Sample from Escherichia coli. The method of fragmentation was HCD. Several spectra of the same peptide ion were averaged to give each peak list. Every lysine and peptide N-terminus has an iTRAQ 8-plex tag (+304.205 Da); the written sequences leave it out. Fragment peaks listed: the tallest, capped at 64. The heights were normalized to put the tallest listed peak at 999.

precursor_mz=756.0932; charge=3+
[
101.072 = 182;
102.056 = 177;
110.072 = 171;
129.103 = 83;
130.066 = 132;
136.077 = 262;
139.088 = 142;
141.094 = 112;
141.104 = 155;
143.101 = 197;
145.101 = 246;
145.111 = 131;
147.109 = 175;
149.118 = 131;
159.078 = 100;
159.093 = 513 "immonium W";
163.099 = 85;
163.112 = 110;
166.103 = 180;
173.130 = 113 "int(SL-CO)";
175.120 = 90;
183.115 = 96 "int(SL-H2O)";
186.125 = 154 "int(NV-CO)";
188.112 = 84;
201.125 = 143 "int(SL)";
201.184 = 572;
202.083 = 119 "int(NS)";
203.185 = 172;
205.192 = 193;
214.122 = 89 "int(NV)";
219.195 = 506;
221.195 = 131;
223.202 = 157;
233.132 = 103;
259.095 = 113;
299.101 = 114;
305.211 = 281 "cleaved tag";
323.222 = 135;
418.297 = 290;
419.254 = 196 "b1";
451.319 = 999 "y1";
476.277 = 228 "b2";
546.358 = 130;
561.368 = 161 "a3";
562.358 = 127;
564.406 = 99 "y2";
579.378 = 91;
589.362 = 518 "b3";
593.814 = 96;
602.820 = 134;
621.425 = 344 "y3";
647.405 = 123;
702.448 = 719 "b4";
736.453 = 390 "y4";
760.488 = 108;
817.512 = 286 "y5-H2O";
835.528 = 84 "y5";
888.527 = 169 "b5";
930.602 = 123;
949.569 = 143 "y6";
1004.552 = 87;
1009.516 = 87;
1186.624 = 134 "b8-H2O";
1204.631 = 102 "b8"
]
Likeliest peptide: NGLLWDNSLNVDGIK - almost certain
PTMs: only the fixed ones; Elemental formula: C87[13C]14H164N26[15N]2O30; Calculated mass: 2265.2579 Da; Intensity explained: 48%; Residues whose order the peaks leave open: D6-S8